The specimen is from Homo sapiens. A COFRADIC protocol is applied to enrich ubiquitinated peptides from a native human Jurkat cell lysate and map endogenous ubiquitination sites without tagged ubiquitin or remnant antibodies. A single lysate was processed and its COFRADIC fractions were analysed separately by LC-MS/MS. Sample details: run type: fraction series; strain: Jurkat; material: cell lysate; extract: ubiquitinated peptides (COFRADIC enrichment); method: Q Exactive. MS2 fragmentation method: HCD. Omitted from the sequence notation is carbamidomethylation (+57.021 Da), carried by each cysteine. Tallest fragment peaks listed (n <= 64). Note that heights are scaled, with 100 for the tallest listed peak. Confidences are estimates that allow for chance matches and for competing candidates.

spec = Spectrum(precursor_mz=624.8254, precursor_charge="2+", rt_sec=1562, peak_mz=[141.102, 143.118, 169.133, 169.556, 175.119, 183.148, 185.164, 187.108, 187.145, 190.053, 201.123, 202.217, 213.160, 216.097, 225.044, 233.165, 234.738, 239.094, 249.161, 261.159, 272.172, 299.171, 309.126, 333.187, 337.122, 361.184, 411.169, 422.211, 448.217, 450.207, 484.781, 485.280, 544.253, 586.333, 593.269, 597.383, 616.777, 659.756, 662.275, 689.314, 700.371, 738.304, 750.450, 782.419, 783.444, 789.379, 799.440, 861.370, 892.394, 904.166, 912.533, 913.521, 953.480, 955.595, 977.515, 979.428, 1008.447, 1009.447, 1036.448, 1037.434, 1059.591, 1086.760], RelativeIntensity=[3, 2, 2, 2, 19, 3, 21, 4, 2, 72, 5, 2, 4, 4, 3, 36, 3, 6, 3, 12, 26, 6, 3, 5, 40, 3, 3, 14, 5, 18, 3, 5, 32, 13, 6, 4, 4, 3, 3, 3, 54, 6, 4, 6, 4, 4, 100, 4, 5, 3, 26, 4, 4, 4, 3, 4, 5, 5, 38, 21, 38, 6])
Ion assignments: y1 175.119 | internal IV-CO 185.164 | b1 190.053 | internal IV 213.160 | internal NT 216.097 | internal FI-CO 233.165 | internal FI 261.159 | y2 272.172 | a2 309.126 | b2 337.122 | a3 422.211 | b3 450.207 | y4 485.280 | y5 586.333 | y6 700.371 | y7-NH3 782.419 | y7 799.440 | b7-NH3 861.370 | y8 912.533 | y9 1059.591
Interpretation: [Acetyl]-M[Oxidation]FIVNTNVPR
Match confidence: 99%
Elemental formula: C55H89N15O16S
Precursor error: +2.4 ppm
From protein: Macrophage migration inhibitory factor (MIF, P14174)
Measured neutral mass: 1247.636 Da
Residues whose order the peaks leave open: N7-V8